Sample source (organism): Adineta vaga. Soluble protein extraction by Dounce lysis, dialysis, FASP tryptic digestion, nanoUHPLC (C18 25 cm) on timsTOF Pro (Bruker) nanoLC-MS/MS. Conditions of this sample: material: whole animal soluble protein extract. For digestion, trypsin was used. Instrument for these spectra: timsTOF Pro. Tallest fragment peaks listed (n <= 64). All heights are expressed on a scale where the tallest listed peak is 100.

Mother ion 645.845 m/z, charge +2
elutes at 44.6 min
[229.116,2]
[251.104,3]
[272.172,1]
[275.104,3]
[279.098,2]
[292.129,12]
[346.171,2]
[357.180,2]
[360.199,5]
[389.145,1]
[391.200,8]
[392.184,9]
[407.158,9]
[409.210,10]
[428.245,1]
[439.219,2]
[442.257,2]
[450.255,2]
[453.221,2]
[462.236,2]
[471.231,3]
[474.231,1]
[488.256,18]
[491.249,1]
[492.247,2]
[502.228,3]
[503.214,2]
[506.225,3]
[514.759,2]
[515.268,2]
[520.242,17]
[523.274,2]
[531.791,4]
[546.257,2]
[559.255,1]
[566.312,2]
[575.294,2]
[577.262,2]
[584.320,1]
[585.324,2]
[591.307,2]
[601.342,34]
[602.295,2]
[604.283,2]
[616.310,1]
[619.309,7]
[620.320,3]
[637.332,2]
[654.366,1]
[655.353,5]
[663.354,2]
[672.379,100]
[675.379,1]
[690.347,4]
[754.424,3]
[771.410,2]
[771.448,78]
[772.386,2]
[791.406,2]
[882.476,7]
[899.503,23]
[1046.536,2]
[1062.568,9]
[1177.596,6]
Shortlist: {"LDYQVALQNAR": 0.99}
Calculated mass: 1289.6728 Da; Intensity explained: 85%
Fragment ions:
* 672.38 = y6
* 771.45 = y7
* 601.34 = y5
* 899.50 = y8
* 488.26 = y4
* 520.24 = b4
* 292.13 = int(YQ)
* 1062.57 = y9
* 392.18 = b3
* 407.16 = int(DYQ)
* 391.20 = int(YQV)
* 619.31 = b5
* 882.48 = y8-NH3
* 1177.60 = y10
* 360.20 = y3
* 655.35 = y6-NH3
* 531.79 = y9++
* 690.35 = b6
* 471.23 = y4-NH3
* 754.42 = y7-NH3
* 251.10 = int(DY-CO)
* 502.23 = b4-H2O
* 506.23 = int(DYQV)
* 450.26 = y8++
* 523.27 = y9-NH3++
* 462.24 = int(YQVA)
* 492.25 = a4
* 503.21 = b4-NH3
* 229.12 = b2
* 637.33 = parent-NH3++
* 279.10 = int(DY)
* 584.32 = y5-NH3